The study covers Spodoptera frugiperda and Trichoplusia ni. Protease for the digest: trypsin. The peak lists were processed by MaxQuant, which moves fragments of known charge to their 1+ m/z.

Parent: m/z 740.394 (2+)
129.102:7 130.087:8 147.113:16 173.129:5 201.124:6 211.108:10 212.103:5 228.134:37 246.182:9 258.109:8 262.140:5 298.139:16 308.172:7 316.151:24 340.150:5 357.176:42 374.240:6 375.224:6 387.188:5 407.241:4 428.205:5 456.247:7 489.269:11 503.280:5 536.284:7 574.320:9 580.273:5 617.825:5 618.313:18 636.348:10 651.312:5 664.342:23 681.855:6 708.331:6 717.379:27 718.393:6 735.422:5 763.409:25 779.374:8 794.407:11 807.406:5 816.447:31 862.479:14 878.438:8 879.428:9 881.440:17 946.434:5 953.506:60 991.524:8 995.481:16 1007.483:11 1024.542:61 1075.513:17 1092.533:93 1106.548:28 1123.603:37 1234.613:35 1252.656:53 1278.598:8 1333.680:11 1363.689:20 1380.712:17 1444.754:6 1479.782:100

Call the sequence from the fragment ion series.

Neutral precursor mass: 1478.773 Da, from m/z 740.394 at charge 2+.

y ions: C-terminus first, starting mass water plus a proton (19.018):
y1 147.113: +128.095 = K
y2 246.182: +99.069 = V
y3 374.240: +128.058 = Q
y4 489.269: +115.029 = D
y5 618.313: +129.044 = E
y6 717.379: +99.066 = V
y7 816.447: +99.068 = V
y8 953.506: +137.059 = H
y9 1024.542: +71.036 = A
y10 1123.603: +99.061 = V
y11 1252.656: +129.053 = E
y12 1380.712: +128.056 = Q
MH+ minus the last y ion: 99.07 = V

b ions in order from the N-terminus, measured from a proton (1.007):
b2 228.134: +227.127 = maybe A + R, or L/I + N, or Q + V; order not shown
b3 357.176: +129.042 = E
b4 456.247: +99.071 = V
b6 664.342: +208.095 = maybe A + H; order not shown
b7 763.409: +99.067 = V
b8 862.479: +99.070 = V
b9 991.524: +129.045 = E
b10 1106.548: +115.024 = D
b11 1234.613: +128.065 = Q
b12 1333.680: +99.067 = V
Step from the last b ion to MH+ less water: 128.09 = K

With a calculated mass of 1478.773 Da, VQEVAHVVEDQVK is the matched peptide.

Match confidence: confident, 99%
Fragment ions: 147.113 [y1], 246.182 [y2], 374.240 [y3], 489.269 [y4], 618.313 [y5], 717.379 [y6], 816.447 [y7], 953.506 [y8], 1024.542 [y9], 1123.603 [y10], 1252.656 [y11], 1380.712 [y12], 228.134 [b2], 357.176 [b3], 456.247 [b4], 664.342 [b6], 763.409 [b7], 862.479 [b8], 991.524 [b9], 1106.548 [b10], 1234.613 [b11], 1333.680 [b12], 129.102 [y1-H2O], 130.087 [y1-NH3], 617.825 [y11-H2O++], 1363.689 [y12-NH3], 681.855 [y12-H2O++], 211.108 [b2-NH3], 340.150 [b3-NH3], 636.348 [a6], 1479.782 [precursor], 258.109 [internal QE], 308.172 [internal VAH], 407.241 [internal VAHV]